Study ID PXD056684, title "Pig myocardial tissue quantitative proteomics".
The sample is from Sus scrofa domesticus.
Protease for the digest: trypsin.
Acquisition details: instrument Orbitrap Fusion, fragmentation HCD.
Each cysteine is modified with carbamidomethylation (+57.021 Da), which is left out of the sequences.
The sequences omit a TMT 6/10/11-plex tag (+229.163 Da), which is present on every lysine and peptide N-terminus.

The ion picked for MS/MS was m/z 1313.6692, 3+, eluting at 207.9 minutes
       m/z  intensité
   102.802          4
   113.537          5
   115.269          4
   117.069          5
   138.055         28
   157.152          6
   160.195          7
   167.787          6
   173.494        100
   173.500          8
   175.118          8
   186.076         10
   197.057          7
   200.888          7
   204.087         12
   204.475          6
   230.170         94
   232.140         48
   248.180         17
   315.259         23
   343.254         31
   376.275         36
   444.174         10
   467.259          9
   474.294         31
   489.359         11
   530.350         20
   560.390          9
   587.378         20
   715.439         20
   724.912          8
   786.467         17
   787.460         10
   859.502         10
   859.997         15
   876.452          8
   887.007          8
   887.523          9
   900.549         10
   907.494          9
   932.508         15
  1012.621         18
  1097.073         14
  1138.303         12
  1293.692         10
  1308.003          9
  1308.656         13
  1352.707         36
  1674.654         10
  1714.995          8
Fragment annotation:
y1+ 175.12
y2+ 232.14
y6+ 932.51
b1+ 343.25
b2+ 474.29
b3+ 587.38
b4+ 715.44
b5+ 786.47
b6+ 887.52
a1+ 315.26
prec-NH3+++ 1308.00
whole tag 230.17
ID: IMLQATGETITEDDIEELMKDGDKNNDGR
Confidence in the match: 90%
Mods: only the fixed ones
Chemical formula: C156[13C]12H279N40[15N]3O60S2
Theoretical neutral mass: 3937.9857 Da
Matched intensity: 38%
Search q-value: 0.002
Precursor neutral mass: 3937.986 Da
Stretches of unproven order: G7-D23, K24-D27